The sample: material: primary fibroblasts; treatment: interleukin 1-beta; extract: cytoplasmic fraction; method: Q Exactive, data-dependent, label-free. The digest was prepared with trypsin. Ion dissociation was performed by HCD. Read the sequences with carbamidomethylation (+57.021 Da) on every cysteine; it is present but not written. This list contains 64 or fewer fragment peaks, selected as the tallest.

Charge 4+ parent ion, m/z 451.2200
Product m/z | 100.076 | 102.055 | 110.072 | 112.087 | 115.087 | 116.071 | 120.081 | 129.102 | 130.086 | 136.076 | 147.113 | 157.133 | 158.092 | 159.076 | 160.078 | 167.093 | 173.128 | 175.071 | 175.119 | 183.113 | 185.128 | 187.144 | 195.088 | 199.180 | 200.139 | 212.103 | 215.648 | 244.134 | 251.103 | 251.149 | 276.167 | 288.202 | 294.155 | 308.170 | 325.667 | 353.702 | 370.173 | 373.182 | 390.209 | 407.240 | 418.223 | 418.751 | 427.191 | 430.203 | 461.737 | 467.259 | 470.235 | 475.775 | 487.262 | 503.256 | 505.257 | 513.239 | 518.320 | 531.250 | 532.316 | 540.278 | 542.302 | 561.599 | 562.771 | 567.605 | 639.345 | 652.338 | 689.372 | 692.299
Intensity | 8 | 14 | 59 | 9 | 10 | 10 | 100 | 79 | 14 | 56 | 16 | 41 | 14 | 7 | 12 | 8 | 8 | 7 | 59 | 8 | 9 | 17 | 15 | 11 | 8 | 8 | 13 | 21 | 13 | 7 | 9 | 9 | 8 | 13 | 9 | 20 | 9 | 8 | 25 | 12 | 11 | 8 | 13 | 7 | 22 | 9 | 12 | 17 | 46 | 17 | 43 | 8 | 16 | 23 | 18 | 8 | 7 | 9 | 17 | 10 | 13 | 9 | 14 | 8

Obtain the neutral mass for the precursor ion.
Multiplying (m/z − 1.00728) by 4 gives a neutral mass of 1800.851 Da.

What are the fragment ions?
- 175.119: y1 +R
- 215.648: y3++ +VR
- 353.702: y5++ +FE
- 418.223: y6++ +E
- 461.737: y7++ +S
- 505.257: y8++ +S
- 562.771: y9++ +D
- 567.605: y14+++
- 531.250: b5
- 158.092: y1-NH3
- 542.302: y4-NH3
- 689.372: y5-NH3
- 513.239: b5-H2O
- 503.256: a5
- 430.203: internal SRGE
- 102.055: immonium E
- 112.087: immonium R-NH3
- 120.081: immonium F

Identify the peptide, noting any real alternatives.
TSRGEFDSSEFEVRR
Conf.: 90%

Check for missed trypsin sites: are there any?
Uncut after R3 and R14; total 2.